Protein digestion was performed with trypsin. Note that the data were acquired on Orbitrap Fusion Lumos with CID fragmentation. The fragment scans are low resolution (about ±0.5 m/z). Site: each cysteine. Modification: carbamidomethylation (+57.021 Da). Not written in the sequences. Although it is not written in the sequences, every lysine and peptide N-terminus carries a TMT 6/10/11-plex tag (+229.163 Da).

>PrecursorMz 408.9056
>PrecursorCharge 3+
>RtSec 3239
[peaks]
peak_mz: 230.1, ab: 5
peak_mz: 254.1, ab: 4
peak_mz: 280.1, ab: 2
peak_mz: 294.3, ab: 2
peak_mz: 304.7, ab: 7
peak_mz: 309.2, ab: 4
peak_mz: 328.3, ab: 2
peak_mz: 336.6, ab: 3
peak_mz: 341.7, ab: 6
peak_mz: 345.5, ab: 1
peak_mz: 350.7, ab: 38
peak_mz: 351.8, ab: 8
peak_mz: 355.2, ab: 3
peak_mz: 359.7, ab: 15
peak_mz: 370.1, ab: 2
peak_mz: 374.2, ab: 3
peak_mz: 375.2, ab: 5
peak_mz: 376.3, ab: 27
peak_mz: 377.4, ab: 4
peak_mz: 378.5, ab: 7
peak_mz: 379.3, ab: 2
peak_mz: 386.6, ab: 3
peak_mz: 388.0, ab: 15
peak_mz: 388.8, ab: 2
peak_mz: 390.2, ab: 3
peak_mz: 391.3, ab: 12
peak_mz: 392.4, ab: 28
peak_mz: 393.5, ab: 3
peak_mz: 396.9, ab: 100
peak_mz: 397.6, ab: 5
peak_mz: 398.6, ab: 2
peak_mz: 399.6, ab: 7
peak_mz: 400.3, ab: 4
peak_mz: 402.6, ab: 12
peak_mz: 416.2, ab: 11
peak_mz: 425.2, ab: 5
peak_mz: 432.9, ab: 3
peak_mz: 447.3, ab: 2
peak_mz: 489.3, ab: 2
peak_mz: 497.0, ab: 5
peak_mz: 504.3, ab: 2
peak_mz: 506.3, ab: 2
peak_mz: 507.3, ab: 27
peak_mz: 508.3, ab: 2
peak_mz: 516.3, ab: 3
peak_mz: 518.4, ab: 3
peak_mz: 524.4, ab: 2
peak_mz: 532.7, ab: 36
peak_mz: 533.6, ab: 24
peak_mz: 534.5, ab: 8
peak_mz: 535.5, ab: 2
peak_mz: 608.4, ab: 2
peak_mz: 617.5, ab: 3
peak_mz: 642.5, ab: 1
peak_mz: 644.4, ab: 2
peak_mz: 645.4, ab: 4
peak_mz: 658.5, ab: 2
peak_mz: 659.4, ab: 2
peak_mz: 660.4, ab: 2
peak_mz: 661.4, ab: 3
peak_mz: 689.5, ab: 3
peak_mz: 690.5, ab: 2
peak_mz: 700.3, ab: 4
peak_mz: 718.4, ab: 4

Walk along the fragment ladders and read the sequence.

The 3+ precursor at m/z 408.9056 corresponds to a neutral mass of 1223.695 Da.

Starting from water plus a proton (19.018), the y series reads from the C-terminus:
y1 376.3: +357.3 = K(+229.16)
y2 507.3: +131.0 = M
y3 608.4: +101.1 = T
Mass difference, last y ion to MH+: 616.3 = unidentified residues

b ladder, read from the N-terminal end, beginning with a proton (1.007):
b2 388.0: +387.0 = a gap (could be A + S, or G + T, after taking off the terminal +229.16, in either order)
b3 516.3: +128.3 = Q
b4 617.5: +101.2 = T
b5 718.4: +100.9 = T
Mass difference, last b ion to MH+ minus H2O: 488.3 = a gap (could be K(+229.16) + M, in either order)

Sequence with mass gaps: [gap 387.0]QTTMK.

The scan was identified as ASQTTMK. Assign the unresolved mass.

387.0 = [TMT6plex]-AS (calculated 387.232)
The whole peptide comes to 1223.695 Da, against 1223.695 measured.

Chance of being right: 98%
Fragment annotation: 376.3: y(1)+, 507.3: y(2)+, 608.4: y(3)+, 388.0: b(2)+, 516.3: b(3)+, 617.5: b(4)+, 718.4: b(5)+, 359.7: b(5)++, 350.7: b(5)-H2O++, 416.2: b(6)-H2O++, 377.4: y(1)+ 13C, 508.3: y(2)+ 13C